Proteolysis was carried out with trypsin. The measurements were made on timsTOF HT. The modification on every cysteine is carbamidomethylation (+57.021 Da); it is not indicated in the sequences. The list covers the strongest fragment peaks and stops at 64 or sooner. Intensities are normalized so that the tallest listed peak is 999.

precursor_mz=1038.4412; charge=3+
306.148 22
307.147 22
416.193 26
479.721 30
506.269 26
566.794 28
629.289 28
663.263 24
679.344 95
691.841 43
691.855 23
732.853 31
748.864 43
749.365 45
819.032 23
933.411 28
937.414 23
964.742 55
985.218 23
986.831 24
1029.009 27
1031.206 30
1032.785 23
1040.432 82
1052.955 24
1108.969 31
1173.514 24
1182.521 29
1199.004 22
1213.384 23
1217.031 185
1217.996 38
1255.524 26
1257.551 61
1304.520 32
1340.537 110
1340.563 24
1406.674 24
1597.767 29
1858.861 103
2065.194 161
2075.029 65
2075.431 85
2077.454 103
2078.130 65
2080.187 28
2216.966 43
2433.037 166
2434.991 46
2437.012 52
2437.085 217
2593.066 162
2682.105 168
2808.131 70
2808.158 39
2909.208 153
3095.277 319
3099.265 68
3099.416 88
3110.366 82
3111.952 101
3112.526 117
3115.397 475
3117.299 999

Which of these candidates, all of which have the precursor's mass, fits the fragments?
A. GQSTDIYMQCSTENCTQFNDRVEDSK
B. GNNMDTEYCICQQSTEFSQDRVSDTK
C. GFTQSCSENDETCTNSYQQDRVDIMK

Answer: C

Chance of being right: 99%
Peak labels: 306.148 is b3 | 416.193 is b4-H2O | 506.269 is y4 | 566.794 is y9++ | 663.263 is b6-H2O | 691.841 is y11++ | 748.864 is y12++ | 749.365 is y12++ isotope | 1108.969 is y18++ | 1173.514 is y19++ | 1217.031 is y20++ | 1304.520 is b22++ | 1340.537 is y22++ | 1597.767 is y13 | 1858.861 is y15 | 2216.966 is y18 | 2433.037 is y20 | 2593.066 is y21 | 2808.158 is y23 | 2909.208 is y24